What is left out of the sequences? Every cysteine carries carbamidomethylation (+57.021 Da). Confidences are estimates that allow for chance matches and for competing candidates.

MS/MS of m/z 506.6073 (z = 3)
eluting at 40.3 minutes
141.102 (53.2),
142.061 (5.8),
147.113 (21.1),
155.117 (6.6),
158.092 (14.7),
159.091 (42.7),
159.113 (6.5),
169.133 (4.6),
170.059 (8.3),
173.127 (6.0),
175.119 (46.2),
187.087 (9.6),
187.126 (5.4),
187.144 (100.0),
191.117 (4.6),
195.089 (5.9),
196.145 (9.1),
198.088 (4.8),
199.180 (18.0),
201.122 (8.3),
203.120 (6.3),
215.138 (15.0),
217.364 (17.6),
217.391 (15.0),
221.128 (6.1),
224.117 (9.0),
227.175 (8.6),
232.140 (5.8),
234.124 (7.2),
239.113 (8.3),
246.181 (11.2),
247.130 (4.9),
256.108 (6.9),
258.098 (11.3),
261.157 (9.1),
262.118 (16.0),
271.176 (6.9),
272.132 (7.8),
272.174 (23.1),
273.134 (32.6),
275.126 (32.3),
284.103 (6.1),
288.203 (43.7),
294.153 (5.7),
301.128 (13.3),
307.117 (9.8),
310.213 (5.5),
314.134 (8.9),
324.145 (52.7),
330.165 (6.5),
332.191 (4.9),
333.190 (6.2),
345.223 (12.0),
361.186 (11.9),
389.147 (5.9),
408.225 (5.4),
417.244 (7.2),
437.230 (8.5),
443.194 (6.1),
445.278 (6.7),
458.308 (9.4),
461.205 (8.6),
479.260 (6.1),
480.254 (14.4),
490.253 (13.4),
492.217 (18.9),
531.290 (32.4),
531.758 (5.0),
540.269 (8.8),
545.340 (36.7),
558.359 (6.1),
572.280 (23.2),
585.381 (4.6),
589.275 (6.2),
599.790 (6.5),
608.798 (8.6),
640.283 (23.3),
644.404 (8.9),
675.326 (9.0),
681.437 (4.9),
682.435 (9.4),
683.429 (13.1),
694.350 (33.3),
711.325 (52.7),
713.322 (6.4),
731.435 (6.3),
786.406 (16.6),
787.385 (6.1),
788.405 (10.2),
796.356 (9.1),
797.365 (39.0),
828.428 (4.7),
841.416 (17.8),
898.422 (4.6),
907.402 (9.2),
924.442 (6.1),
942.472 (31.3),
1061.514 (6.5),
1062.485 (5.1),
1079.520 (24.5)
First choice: YGRDPPTSVSLGLR (secure, 99%)
Modifications: none
Monoisotopic mass: 1516.7998 Da
Precursor mass error: +0.2 ppm
Explained intensity: 15%
Protein match: Eyes absent homolog (EYA1, F1MKX9)
Position in protein: 374-387
Ion assignments:
- 158.092: y1-NH3
- 175.119: y1
- 271.176: y2-NH3
- 288.203: y2
- 345.223: y3
- 458.308: y4
- 492.217: b4
- 545.340: y5
- 589.275: b5
- 644.404: y6
- 731.435: y7
- 787.385: b7

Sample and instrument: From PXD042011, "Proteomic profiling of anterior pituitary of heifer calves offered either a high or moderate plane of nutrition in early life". Organism: Bos taurus. Sample conditions: material: anterior pituitary; time: 21 weeks of age. Digested with trypsin. For these measurements the instrument was Q Exactive HF and fragmentation was done by HCD.